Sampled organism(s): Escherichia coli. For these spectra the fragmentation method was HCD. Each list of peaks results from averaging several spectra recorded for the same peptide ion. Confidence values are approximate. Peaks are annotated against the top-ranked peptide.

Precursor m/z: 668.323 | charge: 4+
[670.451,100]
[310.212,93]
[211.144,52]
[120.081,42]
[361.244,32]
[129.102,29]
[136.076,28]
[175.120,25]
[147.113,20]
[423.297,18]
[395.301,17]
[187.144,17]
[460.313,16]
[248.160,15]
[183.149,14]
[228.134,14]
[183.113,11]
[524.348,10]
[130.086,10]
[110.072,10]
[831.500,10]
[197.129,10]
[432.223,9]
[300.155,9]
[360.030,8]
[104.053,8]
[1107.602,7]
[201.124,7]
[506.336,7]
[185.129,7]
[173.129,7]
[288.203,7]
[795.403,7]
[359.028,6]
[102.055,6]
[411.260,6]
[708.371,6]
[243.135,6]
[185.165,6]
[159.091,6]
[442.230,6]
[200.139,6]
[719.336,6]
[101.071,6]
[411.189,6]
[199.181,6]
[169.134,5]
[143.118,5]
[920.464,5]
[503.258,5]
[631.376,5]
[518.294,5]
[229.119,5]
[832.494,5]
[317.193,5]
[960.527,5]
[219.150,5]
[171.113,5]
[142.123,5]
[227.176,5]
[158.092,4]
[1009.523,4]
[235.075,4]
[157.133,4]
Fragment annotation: y1 +R (175.120), y3 +AA (317.193), y4 +D (432.223), y5 +A (503.258), y7 +SE (719.336), b2 +IE (243.135), y1-NH3 (158.092), imm E (102.055), imm M (104.053), imm Y (136.076), imm W (159.091)
What it could be:
* IEKDWYTLMNTIIN[Deamidated]GSASEADAAR	70%
* IEKDWYTLMN[Deamidated]TIINGSASEADAAR	20%
The peaks do not settle the modification site.